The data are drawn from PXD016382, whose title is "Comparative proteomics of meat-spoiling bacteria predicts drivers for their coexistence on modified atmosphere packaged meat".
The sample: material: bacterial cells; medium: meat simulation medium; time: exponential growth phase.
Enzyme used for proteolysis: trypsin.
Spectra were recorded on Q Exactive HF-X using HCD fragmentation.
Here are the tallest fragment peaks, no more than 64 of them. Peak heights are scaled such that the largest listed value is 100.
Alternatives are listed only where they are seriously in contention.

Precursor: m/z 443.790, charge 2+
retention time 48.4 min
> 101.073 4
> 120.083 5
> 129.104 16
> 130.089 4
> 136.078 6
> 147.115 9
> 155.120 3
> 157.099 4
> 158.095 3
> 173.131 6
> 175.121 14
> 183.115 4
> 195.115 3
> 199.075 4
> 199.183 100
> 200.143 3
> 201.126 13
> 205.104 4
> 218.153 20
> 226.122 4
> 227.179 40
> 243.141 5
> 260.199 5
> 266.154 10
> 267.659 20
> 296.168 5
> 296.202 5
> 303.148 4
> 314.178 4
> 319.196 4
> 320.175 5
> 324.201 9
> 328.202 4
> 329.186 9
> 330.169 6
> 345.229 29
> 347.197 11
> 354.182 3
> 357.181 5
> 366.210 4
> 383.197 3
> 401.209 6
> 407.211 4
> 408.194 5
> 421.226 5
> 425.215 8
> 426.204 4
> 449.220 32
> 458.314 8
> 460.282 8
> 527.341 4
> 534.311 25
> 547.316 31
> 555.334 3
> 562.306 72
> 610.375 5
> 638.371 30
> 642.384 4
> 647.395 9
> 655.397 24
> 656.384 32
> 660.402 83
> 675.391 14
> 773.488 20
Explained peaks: 147.115 (y1 +K) | 218.153 (y2 +A) | 347.197 (y3 +E) | 460.282 (y4 +I) | 547.316 (y5 +S) | 660.402 (y6 +L) | 773.488 (y7 +L) | 227.179 (b2 +LL) | 129.104 (y1-H2O) | 130.089 (y1-NH3) | 200.143 (y2-H2O) | 201.126 (y2-NH3) | 329.186 (y3-H2O) | 330.169 (y3-NH3) | 642.384 (y6-H2O) | 199.183 (a2) | 314.178 (internal-IEA) | 401.209 (internal-SIEA)
Likeliest peptide: LLLSIEAK, 0.99
Formula: C41H75N9O12 | Theoretical neutral mass: 885.5535 Da | Matched intensity: 45% | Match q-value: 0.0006 | Stretches of unproven order: none